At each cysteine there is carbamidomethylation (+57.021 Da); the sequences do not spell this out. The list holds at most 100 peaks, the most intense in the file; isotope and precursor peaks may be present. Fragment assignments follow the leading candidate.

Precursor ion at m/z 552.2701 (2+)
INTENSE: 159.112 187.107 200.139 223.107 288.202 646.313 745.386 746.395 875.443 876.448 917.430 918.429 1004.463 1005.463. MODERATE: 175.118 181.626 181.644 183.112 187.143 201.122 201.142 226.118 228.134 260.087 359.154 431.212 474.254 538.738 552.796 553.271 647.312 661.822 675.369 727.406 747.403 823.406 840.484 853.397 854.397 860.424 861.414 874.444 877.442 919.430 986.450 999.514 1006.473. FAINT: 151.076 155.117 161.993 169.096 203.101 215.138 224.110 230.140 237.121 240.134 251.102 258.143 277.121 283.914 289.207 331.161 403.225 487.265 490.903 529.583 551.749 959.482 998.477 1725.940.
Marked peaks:
159.11	a2
169.10	b2-H2O
175.12	y1
187.11	b2
226.12	b3-H2O
260.09	internal SGD
288.20	y2
289.21	y2+i
331.16	a4
359.15	b4
403.23	y3
646.31	y5
647.31	y5+i
745.39	y6
746.40	y6+i
747.40	y6+2i
917.43	y8
918.43	y8+i
919.43	y8+2i
986.45	y9-H2O
1004.46	y9
1005.46	y9+i
1006.47	y9+2i
Possible peptides:
- VSGDVNEDIR (near certain, 99%)
Theoretical neutral mass: 1102.5255 Da | Backbone bonds with an ion: 7 of 9 | Protein's organism: Saccharomyces cerevisiae | Observed mass: 1102.526 Da | Cleavage: one end was not made by the enzyme | Residues whose order the peaks leave open: G3-D4, N6-E7

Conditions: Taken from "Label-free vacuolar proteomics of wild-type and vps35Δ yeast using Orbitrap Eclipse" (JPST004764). The sample comes from Saccharomyces cerevisiae. Experimental condition: strain: BY4741; material: isolated vacuoles; genotype: wild type; time: stationary phase. The proteins had been digested by trypsin. Which instrument and fragmentation? Orbitrap Eclipse and HCD.